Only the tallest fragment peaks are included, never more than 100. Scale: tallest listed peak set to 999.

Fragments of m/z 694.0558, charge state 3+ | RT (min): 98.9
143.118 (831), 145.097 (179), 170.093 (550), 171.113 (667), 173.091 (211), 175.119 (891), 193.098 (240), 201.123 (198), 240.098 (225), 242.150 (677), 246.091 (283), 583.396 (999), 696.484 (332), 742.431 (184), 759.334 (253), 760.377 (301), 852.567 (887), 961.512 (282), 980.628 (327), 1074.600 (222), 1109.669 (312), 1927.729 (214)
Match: LC(cam)AEEGVIVEQGVLPLVVR
Match confidence: highly likely, 90%
Formula: C92H158N24O28S | Monoisotopic mass: 2079.1398 Da | Bond coverage: 7 of 18 | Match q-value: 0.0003 | Observed mass: 2079.146 Da | Residues whose order the peaks leave open: L1-V7, I8-V9, G12-V13, P15-V18
Peak identities: y_1 = 175.119 | y_5 = 583.396 | y_6 = 696.484 | y_8 = 852.567 | y_9 = 980.628 | y_10 = 1109.669 | b_7 = 759.334

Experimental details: The sample under study is from Microbacterium sp. Experimental condition: strain: HG3. The digest was prepared with trypsin. Spectra from Q Exactive HF.